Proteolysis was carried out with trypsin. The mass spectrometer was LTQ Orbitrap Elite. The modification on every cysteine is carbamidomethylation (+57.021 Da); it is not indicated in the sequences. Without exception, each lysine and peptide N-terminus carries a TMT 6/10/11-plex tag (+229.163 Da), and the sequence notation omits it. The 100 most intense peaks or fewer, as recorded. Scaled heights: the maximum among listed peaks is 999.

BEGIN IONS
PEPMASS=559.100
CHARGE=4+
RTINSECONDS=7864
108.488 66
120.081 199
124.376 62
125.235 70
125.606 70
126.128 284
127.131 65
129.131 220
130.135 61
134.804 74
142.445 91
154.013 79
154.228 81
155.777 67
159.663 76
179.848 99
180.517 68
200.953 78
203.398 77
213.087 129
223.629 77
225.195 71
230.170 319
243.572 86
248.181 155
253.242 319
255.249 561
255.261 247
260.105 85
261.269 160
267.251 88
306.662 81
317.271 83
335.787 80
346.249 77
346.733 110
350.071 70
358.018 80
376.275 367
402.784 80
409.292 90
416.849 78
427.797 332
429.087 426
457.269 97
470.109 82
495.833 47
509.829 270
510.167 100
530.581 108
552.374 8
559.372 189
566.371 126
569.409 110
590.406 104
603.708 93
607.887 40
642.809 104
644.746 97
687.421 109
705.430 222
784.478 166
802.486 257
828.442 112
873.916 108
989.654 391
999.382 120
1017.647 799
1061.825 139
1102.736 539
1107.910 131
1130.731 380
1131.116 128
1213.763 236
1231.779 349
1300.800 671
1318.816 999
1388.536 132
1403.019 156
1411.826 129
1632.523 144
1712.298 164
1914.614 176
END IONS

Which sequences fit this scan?
1. IKPGYLTSLPDTLK	99%

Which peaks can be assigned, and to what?
1318.816,b8
1017.647,b5
1300.800,b8-18
1102.736,a6
989.654,a5
1130.731,b6
376.275,y1
1231.779,b7
427.797,b4^2
230.170,whole tag
126.128,reporter ion
802.486,y5
1213.763,b7-18
705.430,y4
129.131,reporter ion
784.478,y5-18
687.421,y4-18
590.406,y3
127.131,reporter ion
130.135,reporter ion

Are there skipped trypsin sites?
Missed sites: 0.

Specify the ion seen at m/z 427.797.
The ion b4^2 accounts for m/z 427.797: the first 4 residues (IKPG), charge 2+.

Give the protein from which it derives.
glutathione transferase (A0A3Q2D4A8), residues 122 to 135.

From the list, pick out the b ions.
b4, b5, b6, b7 and b8.